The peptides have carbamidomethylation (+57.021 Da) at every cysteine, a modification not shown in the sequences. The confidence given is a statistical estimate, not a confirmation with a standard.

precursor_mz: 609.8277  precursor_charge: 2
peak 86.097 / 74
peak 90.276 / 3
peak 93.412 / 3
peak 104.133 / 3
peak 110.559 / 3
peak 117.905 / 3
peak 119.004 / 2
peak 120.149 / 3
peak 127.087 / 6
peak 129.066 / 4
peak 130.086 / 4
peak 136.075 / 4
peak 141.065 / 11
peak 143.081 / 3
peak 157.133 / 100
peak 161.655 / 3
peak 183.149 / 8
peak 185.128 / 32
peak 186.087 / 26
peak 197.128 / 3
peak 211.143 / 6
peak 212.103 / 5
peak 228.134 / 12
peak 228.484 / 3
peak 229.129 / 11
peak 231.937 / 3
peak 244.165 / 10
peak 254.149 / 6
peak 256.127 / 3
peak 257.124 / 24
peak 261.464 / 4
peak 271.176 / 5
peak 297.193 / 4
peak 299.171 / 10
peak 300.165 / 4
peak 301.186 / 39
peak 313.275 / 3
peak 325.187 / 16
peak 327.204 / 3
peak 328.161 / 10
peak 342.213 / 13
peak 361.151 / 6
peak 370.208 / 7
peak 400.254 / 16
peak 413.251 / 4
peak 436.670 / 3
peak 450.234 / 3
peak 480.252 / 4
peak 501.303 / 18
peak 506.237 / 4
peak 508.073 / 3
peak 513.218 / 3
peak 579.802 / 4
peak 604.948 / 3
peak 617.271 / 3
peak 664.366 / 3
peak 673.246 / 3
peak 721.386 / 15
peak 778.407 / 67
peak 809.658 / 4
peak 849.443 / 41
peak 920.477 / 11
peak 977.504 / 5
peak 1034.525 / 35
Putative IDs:
1) ALGGAAGGYTVGPK	99%
Mods: none
Molecular formula: C54H87N15O17
Precursor error: +0.3 ppm
Matched intensity: 78%
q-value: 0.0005
Taxon: Sparus aurata
Order taken from the database: A1-L2, P13-K14
Marked peaks: 86.097 [L/I immonium], 129.066 [int(GA)], 130.086 [y1-NH3], 136.075 [Y immonium], 143.081 [int(AA)], 157.133 [a2], 185.128 [b2], 186.087 [int(GGA)], 228.134 [int(LGG)], 244.165 [y2], 254.149 [int(VGP)], 257.124 [int(GGAA)], 271.176 [a4], 299.171 [b4], 301.186 [y3], 342.213 [a5], 370.208 [b5], 400.254 [y4], 480.252 [b7-H2O], 501.303 [y5], 664.366 [y6], 721.386 [y7], 778.407 [y8], 849.443 [y9], 920.477 [y10], 977.504 [y11], 1034.525 [y12]

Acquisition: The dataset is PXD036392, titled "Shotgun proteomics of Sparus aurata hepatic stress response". Source organism: Sparus aurata. Cleaved with trypsin. The measurements were made on Q Exactive.